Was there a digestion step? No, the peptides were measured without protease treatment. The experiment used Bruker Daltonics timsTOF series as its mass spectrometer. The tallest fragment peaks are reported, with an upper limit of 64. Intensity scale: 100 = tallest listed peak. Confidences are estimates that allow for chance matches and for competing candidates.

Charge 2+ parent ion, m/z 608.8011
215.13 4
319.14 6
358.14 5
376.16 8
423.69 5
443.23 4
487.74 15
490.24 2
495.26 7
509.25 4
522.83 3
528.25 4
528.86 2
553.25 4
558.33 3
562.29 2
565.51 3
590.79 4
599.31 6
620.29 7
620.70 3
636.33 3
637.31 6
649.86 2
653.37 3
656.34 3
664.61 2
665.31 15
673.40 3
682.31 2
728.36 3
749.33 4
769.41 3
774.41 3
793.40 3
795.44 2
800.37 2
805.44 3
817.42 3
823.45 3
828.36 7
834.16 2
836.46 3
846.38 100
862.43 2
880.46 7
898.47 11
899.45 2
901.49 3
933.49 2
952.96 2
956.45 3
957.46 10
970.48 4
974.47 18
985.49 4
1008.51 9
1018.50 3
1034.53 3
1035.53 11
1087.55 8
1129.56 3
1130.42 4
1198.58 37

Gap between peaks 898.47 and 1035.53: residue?
The difference is 137.06, which corresponds to histidine (H), residue mass 137.06.

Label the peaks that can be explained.
846.38 y7, 974.47 y8, 665.31 internal PEMIGH, 487.74 y8++, 1035.53 b9, 898.47 b8, 957.46 y8-NH3, 376.16 y3, 1087.55 y9, 620.29 y5, 880.46 b8-H2O, 828.36 y7-H2O, 319.14 y2, 423.69 y7++, 749.33 y6, 528.25 internal PEMIG, 215.13 a2, 509.25 b9-H2O++, 823.45 b7-H2O, 728.36 b6, 1018.50 b9-NH3, 956.45 y8-H2O

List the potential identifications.
EIKPEMIGHY
Posterior probability: 99%

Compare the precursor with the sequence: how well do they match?
Expected m/z 608.8052; deviation -6.7 ppm.

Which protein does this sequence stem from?
Small ribosomal subunit protein uS19 (RPS15, P62841), residues 106 to 115.

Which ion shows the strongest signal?
m/z 846.38 is identified as y7, representing the last 7 residues (PEMIGHY), charge 1+.

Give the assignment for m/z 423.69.
The ion observed at m/z 423.69 is y7++. It represents the last 7 residues (PEMIGHY), charge 2+.